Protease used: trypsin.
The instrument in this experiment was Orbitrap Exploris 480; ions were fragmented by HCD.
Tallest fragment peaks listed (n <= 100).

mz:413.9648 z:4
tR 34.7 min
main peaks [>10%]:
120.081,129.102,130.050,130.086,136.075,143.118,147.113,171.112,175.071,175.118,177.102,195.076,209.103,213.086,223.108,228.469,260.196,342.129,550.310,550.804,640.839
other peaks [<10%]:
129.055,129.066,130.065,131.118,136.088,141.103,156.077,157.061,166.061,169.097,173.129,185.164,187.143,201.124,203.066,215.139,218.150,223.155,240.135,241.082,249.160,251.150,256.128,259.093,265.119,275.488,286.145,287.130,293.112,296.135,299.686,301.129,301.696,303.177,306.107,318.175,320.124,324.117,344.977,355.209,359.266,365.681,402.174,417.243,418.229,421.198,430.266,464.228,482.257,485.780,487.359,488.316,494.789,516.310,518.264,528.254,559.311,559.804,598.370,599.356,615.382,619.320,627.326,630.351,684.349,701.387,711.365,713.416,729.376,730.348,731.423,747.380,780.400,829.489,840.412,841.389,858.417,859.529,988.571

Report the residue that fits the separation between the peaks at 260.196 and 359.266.
The spacing comes out at 99.070. That corresponds to valine (V), residue mass 99.068.

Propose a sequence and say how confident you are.
GLDSYEEKEDKVIK (prob. 99%)

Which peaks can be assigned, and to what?
147.113 y(1)
260.196 y(2)
359.266 y(3)
487.359 y(4)
301.696 y(5) 2+
731.423 y(6)
859.529 y(7)
430.266 y(7) 2+
988.571 y(8)
494.789 y(8) 2+
559.311 y(9) 2+
640.839 y(10) 2+
684.349 y(11) 2+
171.112 b(2)
286.145 b(3)
129.102 y(1)-H2O
130.086 y(1)-NH3
713.416 y(6)-H2O
485.780 y(8)-H2O 2+
550.310 y(9)-H2O 2+
550.804 y(9)-NH3 2+
143.118 a(2)
136.075 imm(Y)
Further peaks fit a co-eluting peptide: QRNEVVVELR (3+), giving y(1) 175.118, y(3) 417.243, y(4) 516.310, b(4) 528.254, y(5) 615.382